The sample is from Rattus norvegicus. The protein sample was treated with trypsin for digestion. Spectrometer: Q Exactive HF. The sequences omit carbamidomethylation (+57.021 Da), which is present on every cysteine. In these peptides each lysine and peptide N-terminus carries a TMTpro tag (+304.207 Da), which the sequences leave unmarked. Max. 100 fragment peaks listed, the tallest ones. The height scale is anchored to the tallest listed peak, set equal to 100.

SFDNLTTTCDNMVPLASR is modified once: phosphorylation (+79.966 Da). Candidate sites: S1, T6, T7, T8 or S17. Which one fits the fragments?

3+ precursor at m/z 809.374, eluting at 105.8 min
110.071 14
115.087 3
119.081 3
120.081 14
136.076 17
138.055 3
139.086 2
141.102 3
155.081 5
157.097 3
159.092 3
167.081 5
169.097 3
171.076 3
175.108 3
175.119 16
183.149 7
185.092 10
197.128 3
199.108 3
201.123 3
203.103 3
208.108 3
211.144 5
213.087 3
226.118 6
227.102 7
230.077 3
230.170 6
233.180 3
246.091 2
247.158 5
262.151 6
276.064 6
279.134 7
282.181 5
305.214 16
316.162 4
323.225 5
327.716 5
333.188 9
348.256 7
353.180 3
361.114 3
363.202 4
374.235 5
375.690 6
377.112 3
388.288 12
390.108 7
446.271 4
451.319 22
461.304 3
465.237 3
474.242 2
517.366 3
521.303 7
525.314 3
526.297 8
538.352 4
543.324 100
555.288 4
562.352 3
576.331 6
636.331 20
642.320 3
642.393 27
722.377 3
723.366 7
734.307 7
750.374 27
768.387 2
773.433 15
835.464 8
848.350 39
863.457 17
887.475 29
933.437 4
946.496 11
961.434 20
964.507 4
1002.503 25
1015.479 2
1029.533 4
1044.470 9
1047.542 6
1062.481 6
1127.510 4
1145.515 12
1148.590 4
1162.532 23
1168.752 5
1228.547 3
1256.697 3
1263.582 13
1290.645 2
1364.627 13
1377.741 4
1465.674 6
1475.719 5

The modified residue is S1: S[Phospho]FDNLTTTCDNMVPLASR. The assignment to S1 agrees with b3 at 734.307, b4 at 848.350 and b5 at 961.434, while the assignment to T6 does not. The modification must be on S1, not on T7, to fit b4 at 848.350, b5 at 961.434 and y12 at 1364.627. It is S1, and not T8, that fits b4 at 848.350, b5 at 961.434 and y12 at 1364.627.

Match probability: 0.99
Fragment annotation: 175.119 = y1 | 262.151 = y2 | 333.188 = y3 | 446.271 = y4 | 543.324 = y5 | 642.393 = y6 | 773.433 = y7 | 887.475 = y8 | 1002.503 = y9 | 1162.532 = y10 | 1263.582 = y11 | 1364.627 = y12 | 1465.674 = y13 | 734.307 = b3 | 848.350 = b4 | 961.434 = b5 | 1062.481 = b6 | 316.162 = y3-NH3 | 525.314 = y5-H2O | 526.297 = y5-NH3 | 521.303 = b2-H3PO4 | 636.331 = b3-H3PO4 | 750.374 = b4-H3PO4 | 863.457 = b5-H3PO4 | 964.507 = b6-H3PO4 | 1044.470 = b6-H2O | 1145.515 = b7-H2O | 933.437 = a5 | 175.108 = TT-CO internal | 183.149 = PL-CO internal | 185.092 = TT-H2O internal | 197.128 = VP internal | 203.103 = TT internal | 211.144 = PL internal | 230.077 = DN internal | 246.091 = NM internal | 276.064 = CD internal | 282.181 = PLA internal | 377.112 = TCD internal | 390.108 = CDN internal | 120.081 = immonium F | 305.214 = cleaved tag